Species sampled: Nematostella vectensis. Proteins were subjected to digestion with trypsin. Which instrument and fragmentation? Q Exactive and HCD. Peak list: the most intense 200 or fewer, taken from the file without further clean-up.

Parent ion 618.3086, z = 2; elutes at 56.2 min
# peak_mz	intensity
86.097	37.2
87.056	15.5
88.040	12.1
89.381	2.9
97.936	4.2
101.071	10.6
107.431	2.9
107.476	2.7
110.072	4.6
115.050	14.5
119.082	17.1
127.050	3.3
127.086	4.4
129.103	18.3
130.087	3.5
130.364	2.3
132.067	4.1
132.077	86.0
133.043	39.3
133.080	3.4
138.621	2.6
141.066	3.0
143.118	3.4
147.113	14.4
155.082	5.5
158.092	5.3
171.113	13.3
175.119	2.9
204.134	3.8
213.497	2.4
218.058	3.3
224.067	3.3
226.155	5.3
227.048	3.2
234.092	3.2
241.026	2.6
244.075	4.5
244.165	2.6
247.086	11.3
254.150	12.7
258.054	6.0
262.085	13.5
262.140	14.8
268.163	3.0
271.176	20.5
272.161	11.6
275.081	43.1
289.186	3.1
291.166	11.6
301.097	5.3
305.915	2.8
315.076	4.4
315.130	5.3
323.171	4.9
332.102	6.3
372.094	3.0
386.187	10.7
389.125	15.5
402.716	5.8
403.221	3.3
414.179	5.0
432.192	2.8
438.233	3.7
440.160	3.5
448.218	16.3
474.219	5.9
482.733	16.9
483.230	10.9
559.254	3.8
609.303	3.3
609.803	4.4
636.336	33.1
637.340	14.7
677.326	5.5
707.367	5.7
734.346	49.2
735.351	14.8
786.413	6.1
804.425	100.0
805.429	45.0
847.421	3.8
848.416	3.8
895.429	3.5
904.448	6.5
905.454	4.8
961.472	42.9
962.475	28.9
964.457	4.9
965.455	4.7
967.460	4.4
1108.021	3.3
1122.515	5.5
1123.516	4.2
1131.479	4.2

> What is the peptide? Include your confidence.
- LGTC(+57.02)PAPTFSGK - 99%

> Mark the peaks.
86.097 (immonium L/I); 129.103 (y1-H2O); 130.087 (y1-NH3); 133.043 (immonium C(cam)); 143.118 (a2); 147.113 (y1); 171.113 (b2); 204.134 (y2); 244.165 (a3); 254.150 (b3-H2O); 272.161 (b3); 291.166 (y3); 402.716 (y8^2); 403.221 (y8^2 M+1); 414.179 (b4-H2O); 432.192 (b4); 438.233 (y4); 474.219 (y9-NH3^2); 482.733 (y9^2); 483.230 (y9^2 M+1); 609.303 (prec-H2O^2); 609.803 (prec-H2O^2 M+1); 636.336 (y6); 637.340 (y6 M+1); 707.367 (y7); 786.413 (y8-H2O); 804.425 (y8); 805.429 (y8 M+1); 964.457 (y9); 965.455 (y9 M+1); 1122.515 (y11); 1123.516 (y11 M+1)

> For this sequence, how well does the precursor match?
From the calculated m/z, 618.3081, an error of +0.8 ppm follows.